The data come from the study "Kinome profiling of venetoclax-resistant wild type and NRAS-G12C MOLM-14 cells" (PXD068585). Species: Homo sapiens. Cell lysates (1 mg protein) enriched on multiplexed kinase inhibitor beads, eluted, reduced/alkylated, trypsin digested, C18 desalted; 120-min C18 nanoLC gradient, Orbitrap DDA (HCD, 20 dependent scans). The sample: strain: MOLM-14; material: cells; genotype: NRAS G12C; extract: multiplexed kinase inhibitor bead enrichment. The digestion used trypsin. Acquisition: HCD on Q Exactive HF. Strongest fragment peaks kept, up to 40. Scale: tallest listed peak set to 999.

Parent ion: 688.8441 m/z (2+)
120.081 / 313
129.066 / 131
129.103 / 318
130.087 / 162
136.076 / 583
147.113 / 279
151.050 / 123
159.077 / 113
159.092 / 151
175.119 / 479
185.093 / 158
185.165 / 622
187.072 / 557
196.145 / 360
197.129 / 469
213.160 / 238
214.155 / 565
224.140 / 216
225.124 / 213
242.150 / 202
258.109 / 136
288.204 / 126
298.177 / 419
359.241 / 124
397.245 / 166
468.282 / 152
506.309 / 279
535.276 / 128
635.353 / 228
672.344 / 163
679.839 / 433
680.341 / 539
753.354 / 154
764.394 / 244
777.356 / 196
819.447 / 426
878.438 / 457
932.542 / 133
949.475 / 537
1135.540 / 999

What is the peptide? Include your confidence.
QLGEANEEFALR
Confidence: high, 99%

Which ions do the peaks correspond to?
[(120.081, "immonium F"), (159.077, "internal-GE-28"), (175.119, "y1"), (187.072, "internal-GE"), (214.155, "a2"), (224.140, "b2-18"), (225.124, "b2-17"), (242.150, "b2"), (258.109, "internal-GEA"), (288.204, "y2"), (359.241, "y3"), (506.309, "y4"), (635.353, "y5"), (679.839, "precursor-18(2+)"), (680.341, "precursor-18(2+) 13C"), (764.394, "y6"), (878.438, "y7"), (949.475, "y8"), (1135.540, "y10")]

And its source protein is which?
Lipid droplet-regulating VLDL assembly factor AUP1 (AUP1, Q9Y679), residues 232 to 243.

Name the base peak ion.
It is y10 at m/z 1135.540: the last 10 residues (GEANEEFALR), charge 1+.

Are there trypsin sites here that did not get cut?
None present.